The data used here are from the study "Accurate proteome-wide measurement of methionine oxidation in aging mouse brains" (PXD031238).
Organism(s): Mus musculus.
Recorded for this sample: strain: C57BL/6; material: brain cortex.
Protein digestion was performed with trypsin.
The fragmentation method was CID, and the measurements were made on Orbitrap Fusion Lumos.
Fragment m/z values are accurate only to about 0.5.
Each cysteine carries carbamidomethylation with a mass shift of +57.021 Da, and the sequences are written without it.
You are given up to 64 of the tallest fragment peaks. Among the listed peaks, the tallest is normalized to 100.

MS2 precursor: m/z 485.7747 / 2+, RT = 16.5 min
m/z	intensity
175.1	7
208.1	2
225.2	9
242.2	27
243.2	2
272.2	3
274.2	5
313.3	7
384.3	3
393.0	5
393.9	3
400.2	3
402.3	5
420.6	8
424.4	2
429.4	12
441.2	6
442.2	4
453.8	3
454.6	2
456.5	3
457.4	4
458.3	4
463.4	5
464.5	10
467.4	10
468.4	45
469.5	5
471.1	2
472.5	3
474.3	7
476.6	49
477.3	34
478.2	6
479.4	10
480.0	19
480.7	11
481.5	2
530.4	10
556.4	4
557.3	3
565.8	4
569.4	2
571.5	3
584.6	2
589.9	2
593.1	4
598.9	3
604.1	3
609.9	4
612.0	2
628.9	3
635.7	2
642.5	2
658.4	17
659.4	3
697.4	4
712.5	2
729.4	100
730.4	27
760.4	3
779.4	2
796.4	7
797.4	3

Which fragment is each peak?
- y1+, 175.1
- b2-NH3+, 225.2
- b2+, 242.2
- y2+, 274.2
- b3+, 313.3
- y3-H2O+, 384.3
- y3+, 402.3
- y7++, 429.4
- prec-H2O++, 476.6
- y4+, 530.4
- b5+, 569.4
- y5+, 658.4
- y5+ M+1, 659.4
- b6+, 697.4
- y6-NH3+, 712.5
- y6+, 729.4
- y6+ M+1, 730.4
- b7-NH3+, 779.4
- b7+, 796.4
- b7+ M+1, 797.4

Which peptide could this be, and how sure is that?
1. IQAQQQVR, 99%